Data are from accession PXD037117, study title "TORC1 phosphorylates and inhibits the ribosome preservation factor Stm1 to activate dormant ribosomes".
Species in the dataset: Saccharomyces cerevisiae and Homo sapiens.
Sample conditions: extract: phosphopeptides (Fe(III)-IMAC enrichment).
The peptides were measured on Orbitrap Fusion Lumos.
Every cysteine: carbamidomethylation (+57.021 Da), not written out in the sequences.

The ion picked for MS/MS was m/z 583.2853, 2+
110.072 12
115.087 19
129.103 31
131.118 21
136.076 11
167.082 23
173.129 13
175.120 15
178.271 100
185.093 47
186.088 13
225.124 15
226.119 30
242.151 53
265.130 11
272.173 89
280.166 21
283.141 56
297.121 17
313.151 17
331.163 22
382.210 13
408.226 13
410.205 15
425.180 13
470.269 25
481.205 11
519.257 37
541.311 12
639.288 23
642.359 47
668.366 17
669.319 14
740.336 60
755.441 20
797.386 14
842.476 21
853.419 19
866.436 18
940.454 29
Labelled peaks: 175.120 [y(1) +R], 272.173 [y(2) +P], 639.288 [y(5) +SVT[+79.9663]], 740.336 [y(6) +T], 853.419 [y(7) +I], 940.454 [y(8) +S], 519.257 [y(9)²⁺ +P], 226.119 [b(3) +GAP], 313.151 [b(4) +S], 541.311 [y(5)-H3PO4], 642.359 [y(6)-H3PO4], 755.441 [y(7)-H3PO4], 842.476 [y(8)-H3PO4], 470.269 [y(9)-H3PO4²⁺], 408.226 [b(5)-H2O], 167.082 [internal PS-H2O], 185.093 [internal PS]
Peptide: GAPSITSVT[+79.9663]PR
Confidence: likely
Close rivals: GAPSITS[+79.9663]VTPR, long shot
These differ only in where the modification sits.
Neutral mass: 1164.556 Da